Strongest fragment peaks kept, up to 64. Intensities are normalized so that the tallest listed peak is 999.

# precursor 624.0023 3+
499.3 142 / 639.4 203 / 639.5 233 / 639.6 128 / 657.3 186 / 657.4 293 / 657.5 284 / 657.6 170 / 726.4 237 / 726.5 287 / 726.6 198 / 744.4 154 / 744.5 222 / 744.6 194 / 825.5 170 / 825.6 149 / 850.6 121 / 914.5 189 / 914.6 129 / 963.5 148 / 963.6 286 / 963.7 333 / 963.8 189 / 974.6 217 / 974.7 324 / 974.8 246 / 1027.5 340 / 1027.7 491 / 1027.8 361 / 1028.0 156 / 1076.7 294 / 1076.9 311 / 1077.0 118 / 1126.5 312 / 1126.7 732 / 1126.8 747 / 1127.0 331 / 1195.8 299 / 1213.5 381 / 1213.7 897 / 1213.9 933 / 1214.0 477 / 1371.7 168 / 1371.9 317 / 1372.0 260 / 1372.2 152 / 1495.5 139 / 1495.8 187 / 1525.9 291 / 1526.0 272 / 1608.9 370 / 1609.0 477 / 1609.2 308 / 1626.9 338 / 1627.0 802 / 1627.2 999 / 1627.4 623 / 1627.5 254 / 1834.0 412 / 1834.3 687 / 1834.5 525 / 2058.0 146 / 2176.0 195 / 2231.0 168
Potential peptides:
- NTDKDALGVLVSGTPGTPK - probable
Mods: none
Elemental formula: C80H136N22O29
Mass error: +0.4 ppm
Intensity explained: 26%
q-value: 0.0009
Protein match: Alanine dehydrogenase (ald, A0AAE2JTL9)
Position in protein: 149-167
Observed mass: 1868.985 Da
Order not shown by the fragments: N1-V9, G13-T14, P15-G16, P18-K19
Peak annotations:
499.3 142 "y5" / 639.4 203 "?" / 639.5 233 "y7-H2O" / 639.6 128 "?" / 657.3 186 "?" / 657.4 293 "y7" / 657.5 284 "?" / 657.6 170 "?" / 726.4 237 "?" / 726.5 287 "?" / 726.6 198 "?" / 744.4 154 "?" / 744.5 222 "y8" / 744.6 194 "?" / 825.5 170 "y9-H2O" / 825.6 149 "?" / 850.6 121 "?" / 914.5 189 "b9" / 914.6 129 "?" / 963.5 148 "?" / 963.6 286 "?" / 963.7 333 "?" / 963.8 189 "?" / 974.6 217 "?" / 974.7 324 "?" / 974.8 246 "?" / 1027.5 340 "?" / 1027.7 491 "b10" / 1027.8 361 "?" / 1028.0 156 "?" / 1076.7 294 "?" / 1076.9 311 "?" / 1077.0 118 "?" / 1126.5 312 "?" / 1126.7 732 "?" / 1126.8 747 "b11" / 1127.0 331 "?" / 1195.8 299 "b12-H2O" / 1213.5 381 "?" / 1213.7 897 "?" / 1213.9 933 "b12" / 1214.0 477 "?" / 1371.7 168 "?" / 1371.9 317 "b14" / 1372.0 260 "?" / 1372.2 152 "?" / 1495.5 139 "?" / 1495.8 187 "?" / 1525.9 291 "b16" / 1526.0 272 "?" / 1608.9 370 "?" / 1609.0 477 "?" / 1609.2 308 "?" / 1626.9 338 "?" / 1627.0 802 "?" / 1627.2 999 "b17" / 1627.4 623 "?" / 1627.5 254 "?" / 1834.0 412 "?" / 1834.3 687 "?" / 1834.5 525 "?" / 2058.0 146 "?" / 2176.0 195 "?" / 2231.0 168 "?"

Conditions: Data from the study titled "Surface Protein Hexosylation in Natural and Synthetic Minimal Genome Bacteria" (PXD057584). Species listed for the study: Mycoplasmoides genitalium G37 and Mycoplasma mycoides subsp. capri str. GM12. Sample conditions: strain: JCVI-Syn3A; material: membrane-enriched cell fraction; genotype: synthetic minimal genome; medium: SP4 medium with 3 mg/mL maltose; time: stationary phase; extract: trypsin/Lys-C digest, C18 cleanup. enzyme=trypsin. The measurements were made on LTQ Orbitrap Velos Pro. The fragment scans are low resolution (about ±0.5 m/z).